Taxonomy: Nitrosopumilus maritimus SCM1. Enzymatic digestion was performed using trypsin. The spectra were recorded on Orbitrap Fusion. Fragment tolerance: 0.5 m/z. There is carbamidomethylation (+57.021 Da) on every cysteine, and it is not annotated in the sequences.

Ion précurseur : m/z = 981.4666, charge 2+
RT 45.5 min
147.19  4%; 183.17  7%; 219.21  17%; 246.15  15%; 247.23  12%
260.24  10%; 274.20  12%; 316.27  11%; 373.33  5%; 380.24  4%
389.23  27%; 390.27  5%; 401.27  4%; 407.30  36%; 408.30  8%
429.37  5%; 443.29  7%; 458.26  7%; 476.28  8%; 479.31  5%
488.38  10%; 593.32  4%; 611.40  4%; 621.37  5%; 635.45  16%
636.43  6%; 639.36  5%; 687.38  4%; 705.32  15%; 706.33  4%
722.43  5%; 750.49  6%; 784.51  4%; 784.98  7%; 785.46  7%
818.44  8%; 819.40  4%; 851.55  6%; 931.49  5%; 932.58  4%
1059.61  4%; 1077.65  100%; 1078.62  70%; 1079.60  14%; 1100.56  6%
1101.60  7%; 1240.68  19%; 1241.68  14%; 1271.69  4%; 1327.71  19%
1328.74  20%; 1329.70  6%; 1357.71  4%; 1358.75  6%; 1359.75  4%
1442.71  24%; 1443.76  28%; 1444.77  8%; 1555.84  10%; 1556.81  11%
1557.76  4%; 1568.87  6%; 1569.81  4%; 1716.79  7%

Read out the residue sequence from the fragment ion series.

The neutral mass is 1960.919 Da for the 2+ precursor at m/z 981.4666.

From the C-terminus, the y series, with water plus one proton (19.018) as its origin:
y1 147.19: +128.17 = K/Q
y2 260.24: +113.05 = L/I
y3 373.33: +113.09 = L/I
y4 488.38: +115.05 = D
y6 750.49: +262.11 = a gap that fits D + F, or D + M(+15.99), or M + M, or V + Y (order open)
y7 851.55: +101.06 = T
y9 1077.65: +226.10 = a gap that fits E + P, or L/I + L/I (order open)
y10 1240.68: +163.03 = Y
y11 1327.71: +87.03 = S
y12 1442.71: +115.00 = D
y13 1555.84: +113.13 = L/I
Last y -> MH+ (whole peptide): 406.09 = a gap, left open

b series, N-terminal end first, starting from the mass of a proton (1.007):
b2 247.23: +246.22 = a gap that fits D + M, or F + V, or M(+15.99) + V (order open)
b3 407.30: +160.07 = C(+57.02)
b? 722.43: +315.13 = a gap that fits E + W (order open)

That gives (246.22 Da)CLDSY(226.10 Da)T(262.11 Da)DLL(K/Q); these steps do not settle the rest. L is written for L/I.

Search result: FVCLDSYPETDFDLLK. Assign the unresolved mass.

FV weighs 246.137, for the gap of 246.22.
PE weighs 226.095, for the gap of 226.10.
DF weighs 262.095, for the gap of 262.11.
Peptide mass: 1960.913 Da (calculated).

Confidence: 99%
Peak labels: 147.19 [y1], 219.21 [a2], 247.23 [b2], 260.24 [y2], 373.33 [y3], 389.23 [b3-H2O], 407.30 [b3], 408.30 [b3 iso1], 488.38 [y4], 635.45 [y5 or b5], 705.32 [b6-NH3], 706.33 [b6-NH3 iso1], 722.43 [b6], 750.49 [y6], 851.55 [y7], 1059.61 [y9-H2O], 1077.65 [y9], 1078.62 [y9 iso1], 1240.68 [y10], 1241.68 [y10 iso1], 1327.71 [y11], 1442.71 [y12], 1555.84 [y13], 1556.81 [y13 iso1]